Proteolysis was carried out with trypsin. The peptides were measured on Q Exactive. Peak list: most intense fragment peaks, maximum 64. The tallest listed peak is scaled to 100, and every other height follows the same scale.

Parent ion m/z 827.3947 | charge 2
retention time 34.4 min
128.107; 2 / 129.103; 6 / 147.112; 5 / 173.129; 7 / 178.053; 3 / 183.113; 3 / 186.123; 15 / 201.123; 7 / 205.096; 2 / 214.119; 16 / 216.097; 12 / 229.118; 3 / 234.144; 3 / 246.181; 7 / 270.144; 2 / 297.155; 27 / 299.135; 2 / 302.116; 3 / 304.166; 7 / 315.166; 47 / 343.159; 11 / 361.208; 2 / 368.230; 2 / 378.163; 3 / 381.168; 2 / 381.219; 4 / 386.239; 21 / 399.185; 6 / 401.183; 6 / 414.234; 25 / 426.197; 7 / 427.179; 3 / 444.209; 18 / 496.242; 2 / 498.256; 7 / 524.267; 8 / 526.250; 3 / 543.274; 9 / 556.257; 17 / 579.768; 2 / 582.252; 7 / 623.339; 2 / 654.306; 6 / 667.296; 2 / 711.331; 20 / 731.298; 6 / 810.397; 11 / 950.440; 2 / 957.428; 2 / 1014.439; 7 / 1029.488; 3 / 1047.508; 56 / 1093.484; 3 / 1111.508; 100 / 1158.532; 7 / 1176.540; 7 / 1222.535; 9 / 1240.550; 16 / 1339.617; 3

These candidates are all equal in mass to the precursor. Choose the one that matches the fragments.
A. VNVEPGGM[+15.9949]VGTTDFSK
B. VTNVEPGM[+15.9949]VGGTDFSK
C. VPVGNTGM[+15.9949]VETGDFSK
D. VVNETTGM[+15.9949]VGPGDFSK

It is B, VTNVEPGM[+15.9949]VGGTDFSK. Matched ions (b and y): 6 for A, 16 for B, 6 for C and 8 for D.

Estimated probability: 0.99
Assignments: 147.112 (y1), 234.144 (y2), 496.242 (y4), 654.306 (y6), 711.331 (y7), 810.397 (y8), 957.428 (y9), 1111.508 (y11), 556.257 (y11++), 1240.550 (y12), 1339.617 (y13), 201.123 (b2), 315.166 (b3), 414.234 (b4), 543.274 (b5), 1158.532 (b12), 129.103 (y1-H2O), 1047.508 (y11-CH4SO), 1222.535 (y12-H2O), 183.113 (b2-H2O), 297.155 (b3-H2O), 526.250 (b5-NH3), 173.129 (a2), 386.239 (a4), 186.123 (int(NV-CO)), 214.119 (int(NV)), 216.097 (int(TN)), 229.118 (int(VE)), 302.116 (int(PGM[+15.9949])), 343.159 (int(NVE)), 401.183 (int(PGM[+15.9949]V)), 444.209 (int(TNVE))